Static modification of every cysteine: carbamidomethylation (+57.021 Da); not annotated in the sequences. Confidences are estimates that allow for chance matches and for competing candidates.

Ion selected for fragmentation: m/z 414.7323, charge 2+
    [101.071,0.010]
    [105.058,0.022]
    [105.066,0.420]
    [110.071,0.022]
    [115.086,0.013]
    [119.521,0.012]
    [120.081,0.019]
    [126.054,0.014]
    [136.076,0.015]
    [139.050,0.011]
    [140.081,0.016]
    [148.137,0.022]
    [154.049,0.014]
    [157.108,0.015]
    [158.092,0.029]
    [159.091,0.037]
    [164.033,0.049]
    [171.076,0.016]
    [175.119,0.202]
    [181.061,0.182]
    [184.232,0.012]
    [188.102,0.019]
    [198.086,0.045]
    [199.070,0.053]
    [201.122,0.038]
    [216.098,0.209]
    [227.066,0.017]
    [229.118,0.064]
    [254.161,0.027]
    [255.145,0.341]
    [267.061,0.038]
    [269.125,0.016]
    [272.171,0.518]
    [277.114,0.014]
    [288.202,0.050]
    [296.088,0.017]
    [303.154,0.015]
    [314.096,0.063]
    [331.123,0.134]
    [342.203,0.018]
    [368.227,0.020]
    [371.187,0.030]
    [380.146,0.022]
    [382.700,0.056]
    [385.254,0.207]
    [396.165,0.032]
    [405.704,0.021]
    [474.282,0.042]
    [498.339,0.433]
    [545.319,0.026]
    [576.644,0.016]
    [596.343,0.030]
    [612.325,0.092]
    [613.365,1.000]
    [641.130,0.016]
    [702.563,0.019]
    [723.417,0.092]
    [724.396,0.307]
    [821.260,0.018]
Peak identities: 101.07 (Q immonium), 157.11 (y1-H2O+), 158.09 (y1-NH3+), 175.12 (y1+), 188.10 (a2+), 198.09 (b2-H2O+), 199.07 (b2-NH3+), 201.12 (internal-DL-CO), 216.10 (b2+), 229.12 (internal-DL), 254.16 (y2-H2O+), 255.15 (y2-NH3+), 272.17 (y2+), 314.10 (b3-NH3+), 331.12 (b3+), 342.20 (internal-DLI), 368.23 (y3-NH3+), 385.25 (y3+), 498.34 (y4+), 596.34 (y5-NH3+), 613.37 (y5+), 723.42 (y6-H2O+), 724.40 (y6-NH3+)
Candidate sequences: {"SQDLIPR": "99%"}
Chemical formula: C35H61N11O12
Calculated monoisotopic mass: 827.4501 Da
Precursor mass error: -0.1 ppm

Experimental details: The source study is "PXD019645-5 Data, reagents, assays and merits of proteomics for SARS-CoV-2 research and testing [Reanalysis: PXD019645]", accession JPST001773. Digestion protease: trypsin. Instrument = Orbitrap Fusion Lumos.